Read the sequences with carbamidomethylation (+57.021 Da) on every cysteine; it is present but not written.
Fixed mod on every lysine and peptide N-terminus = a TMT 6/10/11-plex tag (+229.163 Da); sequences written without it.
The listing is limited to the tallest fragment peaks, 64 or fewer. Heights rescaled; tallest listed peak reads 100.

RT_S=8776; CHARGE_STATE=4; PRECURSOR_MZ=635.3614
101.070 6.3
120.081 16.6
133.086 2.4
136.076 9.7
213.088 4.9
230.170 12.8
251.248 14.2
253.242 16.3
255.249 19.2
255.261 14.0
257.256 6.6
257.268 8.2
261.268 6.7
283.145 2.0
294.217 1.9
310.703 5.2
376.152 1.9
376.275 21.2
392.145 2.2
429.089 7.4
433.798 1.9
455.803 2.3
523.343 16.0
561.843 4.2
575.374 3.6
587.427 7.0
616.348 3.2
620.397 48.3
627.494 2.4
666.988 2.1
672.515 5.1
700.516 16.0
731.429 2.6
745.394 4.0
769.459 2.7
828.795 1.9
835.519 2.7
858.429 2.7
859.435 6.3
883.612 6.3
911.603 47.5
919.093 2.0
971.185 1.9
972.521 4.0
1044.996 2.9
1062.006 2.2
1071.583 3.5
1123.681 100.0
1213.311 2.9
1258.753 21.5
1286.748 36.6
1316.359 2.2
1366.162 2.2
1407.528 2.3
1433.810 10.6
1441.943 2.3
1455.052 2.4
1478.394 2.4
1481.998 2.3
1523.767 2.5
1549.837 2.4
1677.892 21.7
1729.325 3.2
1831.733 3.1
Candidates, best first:
* KIPNPDYFEDLQPFK, 99%
Chemical formula: C112[13C]12H187N22[15N]3O31
Share of listed intensity explained: 70%
Bonds covered: 10 of 14
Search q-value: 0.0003
Neutral mass: 2537.416 Da
Residues the ladder does not order: P3-N4, P5-D6, E9-D10, L11-Q12
Interpreted peaks:
y1	376.275
y2	523.343
y3	620.397
y3²⁺	310.703
b1	587.427
b1²⁺	294.217
b2	700.516
b4	911.603
b6	1123.681
b7	1286.748
b8	1433.810
b10	1677.892
y4-NH3	731.429
a2	672.515
a4	883.612
a7	1258.753
int. PD	213.088
int. PDY	376.152
int. FED	392.145
immonium Q	101.070
immonium F	120.081
immonium Y	136.076
intact tag	230.170

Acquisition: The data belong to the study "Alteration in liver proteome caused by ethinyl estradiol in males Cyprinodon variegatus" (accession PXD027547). The sample was sourced from Cyprinodon variegatus. Enzyme: trypsin. MS used: LTQ Orbitrap Elite.